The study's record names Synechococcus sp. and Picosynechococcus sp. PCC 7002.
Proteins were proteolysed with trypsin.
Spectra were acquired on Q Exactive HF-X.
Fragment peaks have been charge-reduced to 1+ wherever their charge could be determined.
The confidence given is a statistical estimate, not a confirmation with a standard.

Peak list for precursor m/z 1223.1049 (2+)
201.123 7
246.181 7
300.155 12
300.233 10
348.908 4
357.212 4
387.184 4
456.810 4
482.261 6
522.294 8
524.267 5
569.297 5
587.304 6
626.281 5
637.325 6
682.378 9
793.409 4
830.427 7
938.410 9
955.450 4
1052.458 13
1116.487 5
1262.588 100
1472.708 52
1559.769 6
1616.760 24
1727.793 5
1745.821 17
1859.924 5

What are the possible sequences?
LGEVTSIEGSPIPINGEDDFEVK 99%

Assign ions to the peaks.
mz,ion
246.181,y2+
522.294,y4+
637.325,y5+
938.410,y8+
1052.458,y9+
1262.588,y11+
1472.708,y13+
1559.769,y14+
1616.760,y15+
1745.821,y16+
300.155,b3+
587.304,b6+
357.212,y3-H2O+
1727.793,y16-H2O+
482.261,b5-H2O+
569.297,b6-H2O+
682.378,b7-H2O+
201.123,VT internal
387.184,GEVT internal
626.281,PINGED internal